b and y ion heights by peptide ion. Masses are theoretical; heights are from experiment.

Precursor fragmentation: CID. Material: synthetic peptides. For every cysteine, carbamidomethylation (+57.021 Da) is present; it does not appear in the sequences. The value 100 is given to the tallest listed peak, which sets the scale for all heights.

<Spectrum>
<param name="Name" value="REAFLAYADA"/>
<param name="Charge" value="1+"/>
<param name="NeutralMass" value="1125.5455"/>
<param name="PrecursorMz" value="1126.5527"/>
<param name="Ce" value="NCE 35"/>
<masses>688.378 851.441 922.478 1037.505</masses>
<heights>1.0 3.0 5.0 100.0</heights>
<annotation>"b6" "b7" "b8" "b9"</annotation>
</Spectrum>

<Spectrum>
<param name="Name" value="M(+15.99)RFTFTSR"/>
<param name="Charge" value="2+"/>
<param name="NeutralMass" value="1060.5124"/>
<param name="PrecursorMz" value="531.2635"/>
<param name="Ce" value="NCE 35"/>
<masses>175.119 262.151 304.144 363.199 400.692 451.212 457.746 510.267 552.260 611.315 699.328 758.383 800.376 887.408</masses>
<heights>27.3 18.2 12.1 15.1 6.1 12.1 18.2 57.6 9.1 33.3 21.2 100.0 33.3 48.5</heights>
<annotation>"y1" "y2" "b2" "y3" "b6(2+)" "b3" "y7(2+)" "y4" "b4" "y5" "b5" "y6" "b6" "b7"</annotation>
</Spectrum>

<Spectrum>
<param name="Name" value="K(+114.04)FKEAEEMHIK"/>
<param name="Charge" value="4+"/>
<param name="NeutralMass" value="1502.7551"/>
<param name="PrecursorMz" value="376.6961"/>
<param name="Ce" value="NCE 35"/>
<masses>130.602 147.113 173.441 195.610 199.132 240.134 259.658 260.197 262.799 264.652 283.148 286.478 324.179 326.163 329.173 359.698 390.214 393.694 397.256 415.529 421.213 424.219 429.213 453.224 488.740 493.734 518.309 528.296 554.261 557.782 622.790 631.316 647.351 657.339 718.388 786.381 847.431 857.419</masses>
<heights>10.0 14.0 8.0 5.0 8.0 4.0 3.0 27.0 3.0 100.0 3.0 8.0 16.0 2.0 42.0 19.0 18.0 11.0 36.0 23.0 15.0 13.0 37.0 14.0 46.0 26.0 6.0 26.0 4.0 15.0 31.0 53.0 1.0 17.0 1.0 5.0 2.0 2.0</heights>
<annotation>"y2(2+)" "y1" "b3(3+)" "b2(2+)" "y3(2+)" "b5(3+)" "b3(2+)" "y2" "y6(3+)" "y4(2+)" "b6(3+)" "y7(3+)" "b4(2+)" "b7(3+)" "y5(2+)" "b5(2+)" "b2" "y6(2+)" "y3" "b9(3+)" "y10(3+)" "b6(2+)" "y7(2+)" "b10(3+)" "b7(2+)" "y8(2+)" "b3" "y4" "b8(2+)" "y9(2+)" "b9(2+)" "y10(2+)" "b4" "y5" "b5" "y6" "b6" "y7"</annotation>
</Spectrum>

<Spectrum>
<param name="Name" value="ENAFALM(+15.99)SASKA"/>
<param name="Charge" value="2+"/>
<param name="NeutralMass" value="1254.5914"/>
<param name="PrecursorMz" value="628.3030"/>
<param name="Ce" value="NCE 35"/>
<masses>218.150 305.182 315.130 362.189 376.219 462.198 463.251 471.242 506.760 533.235 563.782 583.779 610.286 646.320 723.371 793.355 794.408 880.387 941.476 951.424 1038.456</masses>
<heights>3.0 4.0 2.0 1.0 2.0 6.0 10.0 5.0 6.0 16.0 10.0 32.0 100.0 15.0 15.0 2.0 25.0 2.0 8.0 4.0 10.0</heights>
<annotation>"y2" "y3" "b3" "y7(2+)" "y4" "b4" "y5" "y9(2+)" "y10(2+)" "b5" "y11(2+)" "b11(2+)" "y6" "b6" "y7" "b7" "y8" "b8" "y9" "b9" "b10"</annotation>
</Spectrum>

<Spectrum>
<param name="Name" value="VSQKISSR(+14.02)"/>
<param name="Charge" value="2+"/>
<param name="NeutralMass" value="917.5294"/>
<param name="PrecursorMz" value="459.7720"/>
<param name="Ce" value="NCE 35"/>
<masses>187.108 189.135 222.134 276.167 278.676 302.692 315.166 322.192 363.199 365.708 366.722 410.238 443.261 476.283 556.345 604.378 643.377 730.409 732.436 819.468</masses>
<heights>3.0 14.0 3.0 10.0 3.0 11.0 17.0 9.0 69.0 9.0 39.0 100.0 53.0 86.0 21.0 56.0 9.0 7.0 27.0 8.0</heights>
<annotation>"b2" "y1" "b4(2+)" "y2" "b5(2+)" "y5(2+)" "b3" "b6(2+)" "y3" "b7(2+)" "y6(2+)" "y7(2+)" "b4" "y4" "b5" "y5" "b6" "b7" "y6" "y7"</annotation>
</Spectrum>